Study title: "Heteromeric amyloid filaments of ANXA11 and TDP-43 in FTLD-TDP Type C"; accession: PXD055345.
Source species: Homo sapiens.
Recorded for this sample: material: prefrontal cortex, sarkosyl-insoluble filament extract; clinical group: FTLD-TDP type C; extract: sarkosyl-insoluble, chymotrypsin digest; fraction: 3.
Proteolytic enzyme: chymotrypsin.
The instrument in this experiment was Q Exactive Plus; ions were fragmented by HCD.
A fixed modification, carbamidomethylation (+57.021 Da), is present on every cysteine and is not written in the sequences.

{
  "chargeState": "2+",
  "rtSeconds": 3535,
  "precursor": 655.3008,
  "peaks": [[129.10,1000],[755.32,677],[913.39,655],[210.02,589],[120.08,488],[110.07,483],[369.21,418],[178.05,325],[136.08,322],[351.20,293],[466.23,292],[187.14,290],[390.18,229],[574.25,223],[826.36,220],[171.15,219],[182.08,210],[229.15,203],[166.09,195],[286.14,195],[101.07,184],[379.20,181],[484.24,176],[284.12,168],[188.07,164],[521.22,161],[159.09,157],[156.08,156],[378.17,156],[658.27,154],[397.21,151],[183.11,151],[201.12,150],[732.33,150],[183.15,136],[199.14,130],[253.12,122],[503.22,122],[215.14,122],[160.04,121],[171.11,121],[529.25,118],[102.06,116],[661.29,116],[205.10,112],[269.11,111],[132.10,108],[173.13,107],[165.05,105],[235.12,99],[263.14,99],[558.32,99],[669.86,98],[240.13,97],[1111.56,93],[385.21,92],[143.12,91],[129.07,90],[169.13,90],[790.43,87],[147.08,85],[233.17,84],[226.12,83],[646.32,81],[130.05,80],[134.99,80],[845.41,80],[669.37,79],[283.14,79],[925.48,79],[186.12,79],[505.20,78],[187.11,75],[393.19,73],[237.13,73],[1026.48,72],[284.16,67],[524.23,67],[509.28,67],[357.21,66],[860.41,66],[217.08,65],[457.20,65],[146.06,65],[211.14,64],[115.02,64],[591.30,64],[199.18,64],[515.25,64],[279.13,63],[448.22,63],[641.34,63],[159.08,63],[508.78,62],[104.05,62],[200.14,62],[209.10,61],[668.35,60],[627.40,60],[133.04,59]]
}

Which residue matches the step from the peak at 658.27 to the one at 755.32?
The spacing comes out at 97.05. That corresponds to proline (P), residue mass 97.05.

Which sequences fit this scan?
[-17.0265]-QATISAPHMHAY
Confidence in the match: 99%
Other contenders: n/a

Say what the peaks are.
101.07 [imm. Q] | 104.05 [imm. M] | 110.07 [imm. H] | 136.08 [imm. Y] | 182.08 [y_1] | 253.12 [y_2] | 284.12 [b_3] | 369.21 [a_4] | 378.17 [y_6²⁺] | 379.20 [b_4-H2O] | 390.18 [y_3] | 393.19 [int(SAPH)] | 397.21 [b_4] | 457.20 [y_8²⁺] | 466.23 [b_5-H2O] | 484.24 [b_5] | 503.22 [int(PHMH)] | 521.22 [y_4] | 529.25 [b_10²⁺] | 574.25 [int(PHMHA)] | 658.27 [y_5] | 755.32 [y_6] | 826.36 [y_7] | 913.39 [y_8] | 1026.48 [y_9]

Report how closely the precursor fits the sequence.
By calculation the m/z is 655.3033, which means an error of -3.9 ppm.

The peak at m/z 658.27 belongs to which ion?
The annotation at m/z 658.27 is y_5, which stands for the last 5 residues (HMHAY), charge 1+.

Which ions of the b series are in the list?
b3, b4, b5 and b10.